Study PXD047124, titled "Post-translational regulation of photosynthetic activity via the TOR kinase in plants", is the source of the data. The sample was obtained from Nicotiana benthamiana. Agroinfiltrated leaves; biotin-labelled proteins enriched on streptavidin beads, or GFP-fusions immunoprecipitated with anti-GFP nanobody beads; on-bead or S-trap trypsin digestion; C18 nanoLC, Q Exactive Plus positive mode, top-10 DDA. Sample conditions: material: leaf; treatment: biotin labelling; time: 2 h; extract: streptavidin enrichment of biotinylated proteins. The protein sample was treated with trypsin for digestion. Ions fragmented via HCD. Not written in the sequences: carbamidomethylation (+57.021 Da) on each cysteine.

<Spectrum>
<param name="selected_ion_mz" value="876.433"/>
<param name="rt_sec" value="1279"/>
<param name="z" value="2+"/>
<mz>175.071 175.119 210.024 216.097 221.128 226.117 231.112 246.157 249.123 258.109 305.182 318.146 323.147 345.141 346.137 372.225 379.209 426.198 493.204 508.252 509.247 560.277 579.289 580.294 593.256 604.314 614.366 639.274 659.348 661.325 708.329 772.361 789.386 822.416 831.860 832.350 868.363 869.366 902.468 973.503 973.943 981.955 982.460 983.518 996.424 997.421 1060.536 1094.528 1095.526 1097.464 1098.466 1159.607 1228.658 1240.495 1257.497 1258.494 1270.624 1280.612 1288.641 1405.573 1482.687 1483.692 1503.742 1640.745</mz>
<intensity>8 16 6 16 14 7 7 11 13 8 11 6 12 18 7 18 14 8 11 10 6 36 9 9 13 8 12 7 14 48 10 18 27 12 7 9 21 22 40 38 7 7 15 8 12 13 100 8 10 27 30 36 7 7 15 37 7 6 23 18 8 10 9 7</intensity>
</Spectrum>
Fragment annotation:
  305.18 y_3
  661.33 y_8
  789.39 y_9
  902.47 y_10
  973.50 y_11
  1060.54 y_12
  1159.61 y_13
  1288.64 y_14
  1503.74 y_16
  249.12 b_2
  593.26 b_5
  772.36 y_9-NH3
  1270.62 y_14-H2O
  231.11 b_2-H2O
  318.15 b_3-H2O
  221.13 a_2
  216.10 int(SQ)
  258.11 int(QE)
  345.14 int(SQE)
Peptide call: FTSQEVSALQGGGNASAK
Confidence: 99%
Competing matches: none
Mods: none
Formula: C73H118N22O28
Bond coverage: 9 of 17
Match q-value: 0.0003
Order taken from the database: F1-T2, S3-Q4, G11-A15, S16-K18